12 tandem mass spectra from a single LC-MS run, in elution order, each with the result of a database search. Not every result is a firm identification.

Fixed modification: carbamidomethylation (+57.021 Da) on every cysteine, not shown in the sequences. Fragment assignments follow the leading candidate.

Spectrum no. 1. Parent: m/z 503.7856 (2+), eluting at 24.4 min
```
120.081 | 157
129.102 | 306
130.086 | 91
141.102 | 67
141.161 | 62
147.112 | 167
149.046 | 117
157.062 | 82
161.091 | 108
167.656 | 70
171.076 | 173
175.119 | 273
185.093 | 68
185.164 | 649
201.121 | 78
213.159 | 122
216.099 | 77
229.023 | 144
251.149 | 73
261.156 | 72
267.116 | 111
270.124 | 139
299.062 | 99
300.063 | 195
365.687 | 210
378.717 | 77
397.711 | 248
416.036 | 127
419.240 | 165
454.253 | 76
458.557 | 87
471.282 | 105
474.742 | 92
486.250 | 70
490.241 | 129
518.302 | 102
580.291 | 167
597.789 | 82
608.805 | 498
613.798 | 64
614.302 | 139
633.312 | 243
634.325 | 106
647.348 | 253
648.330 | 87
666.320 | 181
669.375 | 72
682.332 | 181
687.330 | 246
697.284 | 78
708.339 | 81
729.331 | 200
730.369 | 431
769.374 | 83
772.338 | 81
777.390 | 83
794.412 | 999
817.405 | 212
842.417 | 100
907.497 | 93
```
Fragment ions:
mz,ion
147.112,y1
518.302,y4
647.348,y5
794.412,y6
397.711,y6(2+)
907.497,y7
454.253,y7(2+)
213.159,b2
129.102,y1-H2O
130.086,y1-NH3
777.390,y6-NH3
687.330,b6-NH3
185.164,a2
120.081,F immonium
Assignment: VIFENTRK, 98%
Modifications: none
Molecular formula: C45H75N13O13
Calculated monoisotopic mass: 1005.5607 Da
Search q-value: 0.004
Observed mass: 1005.557 Da

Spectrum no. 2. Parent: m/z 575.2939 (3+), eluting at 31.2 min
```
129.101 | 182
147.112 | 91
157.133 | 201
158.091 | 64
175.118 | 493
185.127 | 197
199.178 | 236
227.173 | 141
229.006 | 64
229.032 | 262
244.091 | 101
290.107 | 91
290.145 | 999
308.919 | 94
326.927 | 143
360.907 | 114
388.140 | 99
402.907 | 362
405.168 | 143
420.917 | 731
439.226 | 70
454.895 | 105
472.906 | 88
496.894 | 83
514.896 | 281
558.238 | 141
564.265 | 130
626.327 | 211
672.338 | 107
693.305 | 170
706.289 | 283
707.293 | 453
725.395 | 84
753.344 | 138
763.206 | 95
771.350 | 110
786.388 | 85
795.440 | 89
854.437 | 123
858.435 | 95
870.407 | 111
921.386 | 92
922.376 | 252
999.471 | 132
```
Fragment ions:
mz,ion
175.118,y1
626.327,y5
725.395,y6
854.437,y7
771.350,b7
870.407,b8
999.471,b9
158.091,y1-NH3
753.344,b7-H2O
Assignment: ERPAESTVEVSIHNR, 90%
Modifications: none
Molecular formula: C71H118N24O26
Calculated monoisotopic mass: 1722.8649 Da
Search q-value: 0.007
Observed mass: 1722.860 Da

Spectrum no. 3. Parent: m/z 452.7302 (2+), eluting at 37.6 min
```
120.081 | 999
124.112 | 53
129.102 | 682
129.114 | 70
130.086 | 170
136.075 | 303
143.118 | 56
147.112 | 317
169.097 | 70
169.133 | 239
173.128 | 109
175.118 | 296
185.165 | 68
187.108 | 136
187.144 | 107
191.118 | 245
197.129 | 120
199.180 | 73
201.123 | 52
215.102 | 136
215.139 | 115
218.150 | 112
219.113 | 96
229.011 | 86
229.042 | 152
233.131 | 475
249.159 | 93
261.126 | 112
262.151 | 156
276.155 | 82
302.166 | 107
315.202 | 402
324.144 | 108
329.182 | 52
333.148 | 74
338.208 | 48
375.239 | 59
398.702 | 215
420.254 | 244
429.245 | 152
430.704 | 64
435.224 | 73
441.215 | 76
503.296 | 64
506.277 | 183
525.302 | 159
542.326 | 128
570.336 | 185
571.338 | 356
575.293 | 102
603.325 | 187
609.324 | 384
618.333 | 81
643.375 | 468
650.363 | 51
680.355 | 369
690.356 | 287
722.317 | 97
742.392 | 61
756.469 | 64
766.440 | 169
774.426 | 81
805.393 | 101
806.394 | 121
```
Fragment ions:
mz,ion
175.118,y1
262.151,y2
375.239,y3
506.277,y4
603.325,y5
302.166,y5(2+)
690.356,y6
805.393,y7
215.102,b2
187.108,a2
129.114,R immonium
Assignment: VDSPMLSR, 90%
Modifications: none
Molecular formula: C37H65N11O13S
Calculated monoisotopic mass: 903.4484 Da
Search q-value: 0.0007
Observed mass: 903.446 Da
Probably co-isolated: M(ox)LTINPAK (2+, m/z 452.25): y1 147.112, y2 218.150, b2 261.126, y3 315.202, y4 429.245, y5 542.326, y6 643.375

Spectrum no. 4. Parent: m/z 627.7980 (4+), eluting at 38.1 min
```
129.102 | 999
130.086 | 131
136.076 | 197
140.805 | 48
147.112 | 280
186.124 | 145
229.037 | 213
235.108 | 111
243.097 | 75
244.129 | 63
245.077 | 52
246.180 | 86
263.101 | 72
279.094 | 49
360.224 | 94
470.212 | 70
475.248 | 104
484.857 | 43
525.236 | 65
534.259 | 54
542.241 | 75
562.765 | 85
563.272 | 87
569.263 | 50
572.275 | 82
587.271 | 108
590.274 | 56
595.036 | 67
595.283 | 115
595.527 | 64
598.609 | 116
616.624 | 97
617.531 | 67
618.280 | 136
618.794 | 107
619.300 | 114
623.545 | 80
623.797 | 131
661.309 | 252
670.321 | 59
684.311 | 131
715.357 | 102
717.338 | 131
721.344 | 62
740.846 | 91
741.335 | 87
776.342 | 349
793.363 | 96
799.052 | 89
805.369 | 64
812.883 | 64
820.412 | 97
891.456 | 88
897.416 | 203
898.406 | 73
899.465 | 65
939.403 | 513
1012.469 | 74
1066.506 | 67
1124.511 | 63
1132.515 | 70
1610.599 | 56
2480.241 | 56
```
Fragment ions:
mz,ion
147.112,y1
246.180,y2
360.224,y3
475.248,y4
590.274,y5
661.309,y6
776.342,y7
939.403,y8
470.212,y8(2+)
534.259,y9(2+)
1124.511,y10
562.765,y10(2+)
684.311,y12(2+)
740.846,y13(2+)
805.369,y14(2+)
897.416,y16(2+)
598.609,y16(3+)
799.052,y21(3+)
243.097,b2
587.271,b5
715.357,b6
721.344,b13(2+)
616.624,b16(3+)
129.102,y1-H2O
130.086,y1-NH3
572.275,y5-H2O
618.280,y11-NH3(2+)
569.263,b5-H2O
623.545,precursor-NH3(4+)
186.124,int. GK
244.129,int. DK
245.077,int. ED
279.094,int. YD
542.241,int. PSELD
136.076,Y immonium
563.272,y10(2+) isotope
623.797,precursor-NH3(4+) isotope
Assignment: (ac)-AEDKTKPSELDQGKYDADDNVK, 99%
Modifications: acetylation on the N-terminus
Molecular formula: C105H166N28O43
Calculated monoisotopic mass: 2507.1664 Da
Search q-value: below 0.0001
Observed mass: 2507.163 Da

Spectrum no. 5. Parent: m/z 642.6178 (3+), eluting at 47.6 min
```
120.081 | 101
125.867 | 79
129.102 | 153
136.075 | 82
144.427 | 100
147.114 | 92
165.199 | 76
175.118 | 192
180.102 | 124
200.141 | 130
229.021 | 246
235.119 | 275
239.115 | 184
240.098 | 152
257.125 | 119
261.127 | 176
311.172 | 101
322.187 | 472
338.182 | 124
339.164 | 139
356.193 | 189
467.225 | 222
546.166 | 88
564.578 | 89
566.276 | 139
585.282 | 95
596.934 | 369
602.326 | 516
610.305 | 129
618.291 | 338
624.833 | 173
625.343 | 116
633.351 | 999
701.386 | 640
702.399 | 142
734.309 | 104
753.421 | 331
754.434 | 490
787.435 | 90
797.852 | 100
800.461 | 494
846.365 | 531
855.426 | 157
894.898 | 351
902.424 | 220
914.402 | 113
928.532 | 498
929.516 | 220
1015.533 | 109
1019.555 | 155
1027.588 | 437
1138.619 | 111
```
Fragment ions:
mz,ion
175.118,y1
322.187,y2
618.291,y10(2+)
797.852,y13(2+)
846.365,y14(2+)
564.578,y14(3+)
894.898,y15(2+)
596.934,y15(3+)
235.119,b2
914.402,y8-H2O
120.081,F immonium
Assignment: HPPDEDFRGPPDEDFR, 90%
Modifications: none
Molecular formula: C84H116N24O29
Calculated monoisotopic mass: 1924.8340 Da
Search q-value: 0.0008
Observed mass: 1924.832 Da
Probably co-isolated: QQVQVVGLQER (2+, m/z 642.36): b2 257.125, b3 356.193, y5 602.326, y7 800.461, y9 1027.588

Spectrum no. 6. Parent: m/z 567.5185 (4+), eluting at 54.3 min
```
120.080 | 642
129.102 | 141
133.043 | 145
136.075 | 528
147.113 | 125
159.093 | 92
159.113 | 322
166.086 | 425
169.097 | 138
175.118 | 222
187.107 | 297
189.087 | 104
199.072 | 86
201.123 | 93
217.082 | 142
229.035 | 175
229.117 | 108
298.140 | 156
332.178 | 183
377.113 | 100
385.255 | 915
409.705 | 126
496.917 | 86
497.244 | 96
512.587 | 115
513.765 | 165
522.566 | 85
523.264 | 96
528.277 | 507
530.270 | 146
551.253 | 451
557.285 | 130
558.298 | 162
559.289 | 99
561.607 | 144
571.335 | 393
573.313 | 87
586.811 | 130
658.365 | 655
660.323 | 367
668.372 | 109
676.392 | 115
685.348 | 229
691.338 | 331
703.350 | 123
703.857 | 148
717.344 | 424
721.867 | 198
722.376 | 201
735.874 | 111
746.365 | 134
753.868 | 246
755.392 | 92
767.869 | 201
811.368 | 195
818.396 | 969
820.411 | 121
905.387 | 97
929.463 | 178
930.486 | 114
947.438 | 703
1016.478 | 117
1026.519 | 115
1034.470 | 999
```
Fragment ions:
mz,ion
147.113,y1
668.372,y6
755.392,y7
929.463,y9
1026.519,y10
513.765,y10(2+)
557.285,y11(2+)
551.253,b5
811.368,b7
129.102,y1-H2O
523.264,a5
136.075,Y immonium
Assignment: HQDGLPYIDDSPSSSPHLSSK, 90%
Modifications: none
Molecular formula: C97H147N27O36
Calculated monoisotopic mass: 2266.0502 Da
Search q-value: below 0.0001
Observed mass: 2266.045 Da

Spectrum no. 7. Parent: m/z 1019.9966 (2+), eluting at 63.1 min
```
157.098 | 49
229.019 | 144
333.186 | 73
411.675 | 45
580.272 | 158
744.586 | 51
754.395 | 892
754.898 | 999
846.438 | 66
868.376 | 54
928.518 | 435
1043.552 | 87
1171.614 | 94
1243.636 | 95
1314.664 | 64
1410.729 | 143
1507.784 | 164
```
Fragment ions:
mz,ion
333.186,y3
928.518,y10
1043.552,y11
1171.614,y12
1410.729,y15
1507.784,y16
754.395,y16(2+)
846.438,y18(2+)
580.272,int. PPAAQD
754.898,y16(2+) isotope
Assignment: EMSPSPPAAQDPGGTALVSAR, 90%
Modifications: none
Molecular formula: C85H139N25O31S
Calculated monoisotopic mass: 2037.9790 Da
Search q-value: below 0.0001
Observed mass: 2037.979 Da

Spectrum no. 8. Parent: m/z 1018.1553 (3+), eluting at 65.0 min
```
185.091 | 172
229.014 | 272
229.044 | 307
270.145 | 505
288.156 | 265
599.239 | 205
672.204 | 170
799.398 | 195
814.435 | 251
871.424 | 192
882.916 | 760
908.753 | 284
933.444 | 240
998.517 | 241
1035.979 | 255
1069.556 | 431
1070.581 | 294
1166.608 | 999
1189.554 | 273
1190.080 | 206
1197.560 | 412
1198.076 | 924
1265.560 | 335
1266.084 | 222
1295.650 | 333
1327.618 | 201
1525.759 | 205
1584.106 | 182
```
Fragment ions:
mz,ion
1295.650,y12
1525.759,y14
1197.560,y22(2+)
288.156,b3
1189.554,b22(2+)
270.145,b3-H2O
Assignment: STVLEEPVQEDATQETHISSPVESPSQK, 60%
Observed mass: 3051.444 Da

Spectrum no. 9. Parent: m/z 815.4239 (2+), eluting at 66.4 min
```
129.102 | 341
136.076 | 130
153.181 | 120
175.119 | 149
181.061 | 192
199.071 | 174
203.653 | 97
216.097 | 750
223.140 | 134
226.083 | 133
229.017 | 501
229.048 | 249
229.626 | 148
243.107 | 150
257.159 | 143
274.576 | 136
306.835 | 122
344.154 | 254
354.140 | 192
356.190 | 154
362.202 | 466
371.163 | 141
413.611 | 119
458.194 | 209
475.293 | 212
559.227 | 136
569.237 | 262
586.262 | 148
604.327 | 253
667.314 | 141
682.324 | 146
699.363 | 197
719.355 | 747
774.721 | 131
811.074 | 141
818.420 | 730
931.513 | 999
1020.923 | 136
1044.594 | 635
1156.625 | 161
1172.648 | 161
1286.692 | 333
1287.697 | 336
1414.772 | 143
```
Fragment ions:
mz,ion
362.202,y3
475.293,y4
604.327,y5
719.355,y6
818.420,y7
931.513,y8
1044.594,y9
1172.648,y10
1286.692,y11
1414.772,y12
216.097,b2
344.154,b3
458.194,b4
586.262,b5
129.102,y1-H2O
257.159,y2-H2O
699.363,y12-NH3(2+)
199.071,b2-NH3
569.237,b5-NH3
682.324,b6-NH3
243.107,int. QN
356.190,int. NQL
1287.697,y11 isotope
Assignment: SQQNQLLVDELSQK, 99%
Modifications: none
Molecular formula: C68H116N20O26
Calculated monoisotopic mass: 1628.8370 Da
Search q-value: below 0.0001
Observed mass: 1628.833 Da

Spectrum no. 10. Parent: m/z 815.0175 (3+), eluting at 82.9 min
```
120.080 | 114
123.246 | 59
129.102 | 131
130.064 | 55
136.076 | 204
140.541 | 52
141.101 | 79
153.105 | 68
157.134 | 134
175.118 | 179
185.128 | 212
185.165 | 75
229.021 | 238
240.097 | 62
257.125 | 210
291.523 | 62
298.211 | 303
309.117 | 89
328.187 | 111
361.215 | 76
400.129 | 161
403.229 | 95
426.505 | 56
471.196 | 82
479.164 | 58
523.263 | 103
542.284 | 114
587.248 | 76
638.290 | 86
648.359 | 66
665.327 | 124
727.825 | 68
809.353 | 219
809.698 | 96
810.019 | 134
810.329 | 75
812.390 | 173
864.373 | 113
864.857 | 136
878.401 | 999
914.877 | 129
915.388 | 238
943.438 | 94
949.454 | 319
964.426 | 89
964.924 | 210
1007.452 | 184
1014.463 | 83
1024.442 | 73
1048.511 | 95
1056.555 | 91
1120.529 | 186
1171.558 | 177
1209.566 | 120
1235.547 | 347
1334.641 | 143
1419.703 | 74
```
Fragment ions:
mz,ion
175.118,y1
403.229,y3
665.327,y5
812.390,y6
949.454,y7
1048.511,y8
727.825,y11(2+)
864.373,y14(2+)
914.877,y15(2+)
964.426,y16(2+)
257.125,b3
240.097,b3-NH3
400.129,b4-NH3
809.353,precursor-NH3(3+)
120.080,F immonium
Assignment: QGACVVTGSEDMCVHFFDVER, 99%
Modifications: only the fixed ones
Molecular formula: C102H155N29O35S3
Calculated monoisotopic mass: 2442.0403 Da
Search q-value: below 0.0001
Observed mass: 2442.031 Da

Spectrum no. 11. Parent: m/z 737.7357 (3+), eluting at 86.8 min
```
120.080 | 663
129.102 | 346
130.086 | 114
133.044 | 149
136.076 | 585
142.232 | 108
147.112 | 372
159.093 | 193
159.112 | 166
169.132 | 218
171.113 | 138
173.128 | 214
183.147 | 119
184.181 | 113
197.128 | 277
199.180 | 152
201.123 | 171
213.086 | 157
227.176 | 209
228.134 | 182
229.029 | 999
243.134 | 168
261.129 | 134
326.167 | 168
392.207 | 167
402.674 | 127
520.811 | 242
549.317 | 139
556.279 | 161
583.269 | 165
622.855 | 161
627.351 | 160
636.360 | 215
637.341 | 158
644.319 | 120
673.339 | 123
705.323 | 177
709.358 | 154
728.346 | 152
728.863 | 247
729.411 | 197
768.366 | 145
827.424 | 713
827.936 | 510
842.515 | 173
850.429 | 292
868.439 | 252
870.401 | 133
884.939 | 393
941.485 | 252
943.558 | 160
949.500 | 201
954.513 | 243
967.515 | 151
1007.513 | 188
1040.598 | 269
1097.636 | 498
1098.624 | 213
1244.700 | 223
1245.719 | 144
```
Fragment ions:
mz,ion
147.112,y1
842.515,y7
943.558,y8
1040.598,y9
520.811,y9(2+)
1097.636,y10
549.317,y10(2+)
1244.700,y11
622.855,y11(2+)
627.351,y17(3+)
583.269,b5
868.439,b8
967.515,b9
129.102,y1-H2O
130.086,y1-NH3
850.429,b8-H2O
949.500,b9-H2O
120.080,F immonium
Assignment: MSLHNLATVFGPTLLRPSEK, 90%
Modifications: none
Molecular formula: C99H163N27O28S
Calculated monoisotopic mass: 2210.1882 Da
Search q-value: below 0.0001
Observed mass: 2210.185 Da

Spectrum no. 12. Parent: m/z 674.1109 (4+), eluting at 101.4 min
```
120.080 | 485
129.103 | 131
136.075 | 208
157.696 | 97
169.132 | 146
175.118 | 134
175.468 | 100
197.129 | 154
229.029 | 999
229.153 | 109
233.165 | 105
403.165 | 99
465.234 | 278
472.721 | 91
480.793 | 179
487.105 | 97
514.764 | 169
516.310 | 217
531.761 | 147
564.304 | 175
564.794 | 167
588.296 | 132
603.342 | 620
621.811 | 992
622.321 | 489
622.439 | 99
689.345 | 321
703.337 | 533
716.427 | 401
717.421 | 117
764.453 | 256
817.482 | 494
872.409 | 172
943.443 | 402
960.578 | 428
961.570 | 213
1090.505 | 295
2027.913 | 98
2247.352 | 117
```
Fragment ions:
mz,ion
764.453,y6
960.578,y8
480.793,y8(2+)
465.234,b9(2+)
514.764,b10(2+)
564.304,b11(2+)
621.811,b12(2+)
703.337,b13(2+)
129.103,y1-H2O
136.075,Y immonium
Assignment: LALQHGDGHVVDYLSQPVIDYILK, 90%
Modifications: none
Molecular formula: C124H193N31O36
Calculated monoisotopic mass: 2692.4225 Da
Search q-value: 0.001
Observed mass: 2692.414 Da

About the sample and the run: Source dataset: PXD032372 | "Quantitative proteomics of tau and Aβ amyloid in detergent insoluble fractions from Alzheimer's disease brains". Sample organism: Homo sapiens. Sample details: material: frontal cortex; clinical group: Alzheimer's disease. Protease used: trypsin. How were the spectra acquired? On Orbitrap Eclipse, using HCD.